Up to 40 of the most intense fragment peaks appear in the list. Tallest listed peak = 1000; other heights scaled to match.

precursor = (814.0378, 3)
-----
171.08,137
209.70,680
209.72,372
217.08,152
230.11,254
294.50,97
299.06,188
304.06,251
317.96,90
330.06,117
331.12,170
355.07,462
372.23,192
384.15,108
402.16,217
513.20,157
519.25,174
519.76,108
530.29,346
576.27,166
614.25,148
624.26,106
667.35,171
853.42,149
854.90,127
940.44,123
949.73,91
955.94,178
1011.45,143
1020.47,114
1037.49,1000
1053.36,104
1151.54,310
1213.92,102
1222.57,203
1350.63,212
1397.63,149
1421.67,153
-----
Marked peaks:
  217.08 b2
  230.11 QT internal
  331.12 b3
  384.15 b4-H2O
  402.16 b4
  513.20 b5-NH3
  519.25 y11^2
  530.29 y6
  576.27 y12^2
  667.35 y7
  853.42 y9
  854.90 y19^2
  940.44 y10
  955.94 y21^2
  1011.45 y22-NH3^2
  1020.47 y11-NH3
  1037.49 y11
  1151.54 y12
  1222.57 y13
  1350.63 y15
  1421.67 y16
First choice: TDNAQTTSAEAGAANPSGEHPSAGAK (prob. 0.99)
Mods: none
Elemental formula: C97H154N32O42
Precursor mass error: +0.7 ppm
Intensity explained: 58%
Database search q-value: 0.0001
Precursor neutral mass: 2439.092 Da
Residues whose order the peaks leave open: T1-D2, S8-E10, G12-A13, G18-E19, P21-K26

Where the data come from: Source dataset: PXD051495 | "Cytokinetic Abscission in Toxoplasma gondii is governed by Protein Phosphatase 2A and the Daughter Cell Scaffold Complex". The analysed material came from Toxoplasma gondii. Protein cleavage by trypsin. Data acquired on Q Exactive HF.